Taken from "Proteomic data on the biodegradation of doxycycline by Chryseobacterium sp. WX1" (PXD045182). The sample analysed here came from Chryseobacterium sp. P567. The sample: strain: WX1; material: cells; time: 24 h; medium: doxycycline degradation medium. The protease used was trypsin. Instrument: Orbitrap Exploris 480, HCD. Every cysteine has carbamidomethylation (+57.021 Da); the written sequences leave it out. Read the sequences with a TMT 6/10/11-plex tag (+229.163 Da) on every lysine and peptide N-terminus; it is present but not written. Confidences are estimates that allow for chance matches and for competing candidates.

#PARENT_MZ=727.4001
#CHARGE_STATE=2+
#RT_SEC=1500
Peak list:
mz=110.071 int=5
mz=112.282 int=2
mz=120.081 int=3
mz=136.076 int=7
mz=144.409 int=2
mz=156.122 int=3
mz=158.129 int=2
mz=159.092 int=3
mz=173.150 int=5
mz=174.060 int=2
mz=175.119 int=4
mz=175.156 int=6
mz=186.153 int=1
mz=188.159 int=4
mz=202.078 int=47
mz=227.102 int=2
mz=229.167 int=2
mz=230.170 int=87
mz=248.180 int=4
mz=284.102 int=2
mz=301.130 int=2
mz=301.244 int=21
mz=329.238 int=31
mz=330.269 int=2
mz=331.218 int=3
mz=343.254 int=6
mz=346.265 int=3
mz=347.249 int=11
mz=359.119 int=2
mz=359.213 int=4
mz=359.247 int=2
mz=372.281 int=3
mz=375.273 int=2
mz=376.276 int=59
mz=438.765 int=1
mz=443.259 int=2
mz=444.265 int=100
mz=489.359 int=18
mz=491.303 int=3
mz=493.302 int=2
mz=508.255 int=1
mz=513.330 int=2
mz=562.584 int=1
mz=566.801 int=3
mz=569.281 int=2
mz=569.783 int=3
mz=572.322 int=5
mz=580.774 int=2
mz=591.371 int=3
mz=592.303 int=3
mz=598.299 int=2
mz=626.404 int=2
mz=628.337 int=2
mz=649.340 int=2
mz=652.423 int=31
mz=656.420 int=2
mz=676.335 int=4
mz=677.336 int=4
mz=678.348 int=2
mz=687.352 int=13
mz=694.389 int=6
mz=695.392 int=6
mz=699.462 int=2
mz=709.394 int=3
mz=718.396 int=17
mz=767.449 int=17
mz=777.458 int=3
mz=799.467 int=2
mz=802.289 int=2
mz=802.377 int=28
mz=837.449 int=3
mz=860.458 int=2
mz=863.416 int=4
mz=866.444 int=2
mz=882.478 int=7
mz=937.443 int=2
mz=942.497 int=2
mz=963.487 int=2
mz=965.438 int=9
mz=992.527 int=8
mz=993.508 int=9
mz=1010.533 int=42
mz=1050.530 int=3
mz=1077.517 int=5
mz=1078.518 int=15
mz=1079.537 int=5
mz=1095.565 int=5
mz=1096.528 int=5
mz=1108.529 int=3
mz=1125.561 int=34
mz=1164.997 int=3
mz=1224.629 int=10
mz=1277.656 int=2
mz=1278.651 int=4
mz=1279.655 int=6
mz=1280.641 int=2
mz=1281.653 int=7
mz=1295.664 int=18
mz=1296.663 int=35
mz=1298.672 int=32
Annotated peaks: 376.276 y1; 489.359 y2; 652.423 y3; 767.449 y4; 882.478 y5; 1010.533 y6; 1125.561 y7; 329.238 b1; 444.265 b2; 572.322 b3; 687.352 b4; 802.377 b5; 965.438 b6; 1078.518 b7; 359.247 y1-NH3; 992.527 y6-H2O; 993.508 y6-NH3; 1108.529 y7-NH3; 301.244 a1; 937.443 a6; 1050.530 a7; 718.396 prec-H2O²⁺; 359.119 int N[Deamidated]QD; 136.076 Imm-Y; 230.170 intact tag
Potential peptides:
1. VN[Deamidated]QDDYIK	very strong
PTMs: deamidation on N2 | Backbone bonds with an ion: 7 of 7